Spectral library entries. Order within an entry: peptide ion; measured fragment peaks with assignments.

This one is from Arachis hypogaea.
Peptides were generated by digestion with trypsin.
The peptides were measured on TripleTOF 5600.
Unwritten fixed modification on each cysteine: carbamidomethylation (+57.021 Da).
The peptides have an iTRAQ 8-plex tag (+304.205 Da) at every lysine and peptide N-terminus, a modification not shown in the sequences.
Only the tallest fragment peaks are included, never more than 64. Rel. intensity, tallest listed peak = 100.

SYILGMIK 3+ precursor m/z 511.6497
104.050 / 10, 110.065 / 8, 136.072 / 17, 141.091 / 8, 143.095 / 10
145.092 / 8, 145.104 / 9, 147.107 / 7, 159.095 / 5, 172.113 / 6
174.626 / 8, 175.120 / 8, 177.102 / 6, 201.178 / 51, 203.179 / 20
205.188 / 6, 215.114 / 6, 217.134 / 7, 219.189 / 28, 221.188 / 11
305.200 / 9, 305.205 / 11, 362.231 / 13, 364.253 / 6 a(1), 374.212 / 5
374.233 / 33, 376.244 / 5, 388.270 / 4, 392.222 / 9, 392.242 / 58 b(1)
420.235 / 5, 435.272 / 6, 450.311 / 8, 451.313 / 100 y(1), 452.306 / 9
491.279 / 4, 509.315 / 6, 526.305 / 5, 527.293 / 8, 527.315 / 28 a(2)
537.294 / 16 b(2)-H2O, 537.320 / 9, 554.304 / 5, 555.308 / 94 b(2), 556.327 / 8
564.403 / 27 y(2), 564.424 / 6, 604.375 / 5, 640.394 / 25 a(3), 650.395 / 5
667.384 / 5, 668.392 / 80 b(3), 669.415 / 7, 695.445 / 8 y(3), 752.451 / 13 y(4)
752.486 / 17, 753.478 / 5 a(4), 781.475 / 15 b(4), 838.474 / 12, 838.510 / 20 b(5)
838.535 / 8, 941.557 / 6, 969.529 / 5 b(6), 970.551 / 4
Conf.: 0.99

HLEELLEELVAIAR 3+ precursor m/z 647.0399
110.066 / 28, 141.090 / 11, 143.097 / 10, 147.105 / 12, 158.088 / 10
175.113 / 30, 185.124 / 10, 201.121 / 10, 201.178 / 23, 215.135 / 23
219.188 / 19, 229.120 / 27, 241.076 / 10, 243.131 / 31, 246.153 / 14 y(2)
259.089 / 23, 284.196 / 12 int. LVA, 305.209 / 26 whole tag, 342.208 / 12 y(3)-NH3, 354.161 / 11
359.237 / 14 y(3), 372.172 / 31, 390.298 / 10, 414.273 / 30 a(1), 418.291 / 48
430.278 / 54 y(4), 442.257 / 31, 442.266 / 81 b(1), 451.318 / 15, 529.344 / 52 y(5)
531.363 / 19, 531.386 / 24, 555.345 / 24 b(2), 555.367 / 12, 642.404 / 13
642.436 / 37 y(6), 644.458 / 16, 649.357 / 11 b(8)^2+, 655.400 / 44, 684.388 / 52 y(12)-NH3^2+
684.400 / 16 b(3), 684.419 / 12, 758.375 / 11, 759.466 / 14, 759.492 / 19
759.511 / 21, 768.503 / 12, 771.480 / 48 y(7), 785.430 / 12, 813.422 / 24
813.432 / 100, 813.445 / 35 b(4), 813.471 / 18, 858.576 / 11, 898.520 / 11
900.507 / 55 y(8), 900.534 / 56, 900.565 / 16, 926.500 / 13, 926.524 / 47 b(5)
926.536 / 23, 965.471 / 11, 1013.592 / 32 y(9), 1013.641 / 21
Conf.: 0.99

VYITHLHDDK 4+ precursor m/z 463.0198
110.069 / 60 Imm-H, 122.070 / 3, 136.074 / 100 Imm-Y, 141.091 / 15, 143.099 / 19
145.099 / 15, 145.110 / 6, 147.105 / 14, 159.103 / 5, 161.109 / 4
163.108 / 5, 166.060 / 7, 167.093 / 8, 178.132 / 7, 188.149 / 9
193.108 / 4, 195.085 / 11, 201.180 / 34, 203.181 / 11, 205.190 / 3
211.116 / 6, 219.189 / 17, 221.105 / 4 int. TH-H2O, 221.194 / 6, 222.089 / 6
223.153 / 15, 234.124 / 3, 239.113 / 29 int. TH, 249.157 / 12, 251.148 / 16 int. HL
253.093 / 8 int. HD, 290.160 / 5, 304.218 / 9, 304.233 / 10, 305.204 / 52
305.209 / 24, 334.187 / 8 int. ITH-H2O, 348.165 / 3, 350.116 / 3, 352.198 / 27 int. ITH
370.202 / 5, 376.281 / 14 a(1), 403.273 / 4, 404.279 / 82 b(1), 451.318 / 26 y(1)
514.229 / 5, 539.347 / 6 a(2), 566.348 / 9 y(2), 567.345 / 35 b(2), 600.247 / 5
600.264 / 3, 627.314 / 3, 681.364 / 10 y(3), 681.389 / 9, 737.507 / 4
818.434 / 28 y(4), 818.438 / 8, 818.474 / 3, 865.423 / 3, 931.522 / 8 y(5)
931.542 / 4, 1068.575 / 4 y(6), 1169.612 / 9 y(7), 1282.714 / 5 y(8)
Conf.: 0.99

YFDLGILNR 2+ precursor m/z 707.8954
110.069 / 3, 136.072 / 4, 141.094 / 5, 143.100 / 5, 145.096 / 3
145.107 / 4, 147.106 / 3, 159.101 / 3, 163.109 / 3, 175.117 / 11 y(1)
201.115 / 6, 201.180 / 10, 203.181 / 4, 219.189 / 8, 221.193 / 3
255.082 / 3, 259.090 / 8, 259.102 / 2, 272.132 / 4 y(2)-NH3, 275.141 / 4
286.139 / 2 int. DLG, 289.159 / 2 y(2), 303.133 / 4, 305.208 / 5, 385.218 / 3 y(3)-NH3
388.216 / 4, 416.207 / 2, 426.157 / 2, 440.263 / 4, 440.281 / 7 a(1)
451.314 / 6, 468.261 / 5, 468.283 / 7 b(1), 572.355 / 4 y(5), 596.279 / 3
615.346 / 3 b(2), 682.303 / 2, 685.438 / 33 y(6), 730.351 / 7, 730.375 / 8 b(3)
730.393 / 8, 743.427 / 3, 800.442 / 2, 800.463 / 3 y(7), 800.483 / 3
900.463 / 6 b(5), 947.504 / 2, 947.529 / 8 y(8), 947.563 / 8, 957.518 / 2
1110.554 / 3, 1110.608 / 39, 1110.670 / 6, 1111.568 / 6, 1196.620 / 8
1255.711 / 2, 1268.674 / 2, 1269.654 / 2, 1270.737 / 3, 1272.736 / 3
1273.755 / 3, 1274.710 / 3, 1396.805 / 3, 1414.801 / 100 prec
Conf.: 0.99

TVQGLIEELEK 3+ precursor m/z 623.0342
136.073 / 71, 143.098 / 31, 145.098 / 37, 147.105 / 22, 159.092 / 26
163.101 / 33, 201.177 / 100, 203.181 / 37, 215.131 / 33, 219.188 / 69
221.188 / 22, 226.111 / 27, 255.079 / 37, 259.094 / 51, 305.209 / 44
337.197 / 14, 346.209 / 20, 372.182 / 15, 376.242 / 14, 378.114 / 15
388.252 / 29, 402.247 / 15, 406.263 / 25 b(1), 418.296 / 33, 420.238 / 24
434.259 / 17, 451.298 / 22, 451.313 / 79 y(1), 451.331 / 31, 459.338 / 14
461.301 / 15, 477.317 / 17, 487.320 / 15 b(2)-H2O, 505.336 / 51 b(2), 532.333 / 14
533.344 / 22, 536.301 / 21, 538.352 / 29, 562.303 / 17, 562.341 / 24 y(2)-H2O
563.316 / 16, 580.360 / 35 y(2), 580.387 / 17, 605.381 / 16 a(3), 633.345 / 18
633.385 / 38 b(3), 634.364 / 28, 662.337 / 49, 672.413 / 18, 676.425 / 33 y(3)-NH3
690.391 / 24, 690.419 / 53 b(4), 690.438 / 38, 693.464 / 15, 746.410 / 14
764.388 / 29, 775.481 / 20, 803.469 / 18, 803.504 / 88 b(5), 916.580 / 18 b(6)
994.573 / 20, 1089.580 / 56, 1091.609 / 24, 1188.668 / 22
Conf.: 0.99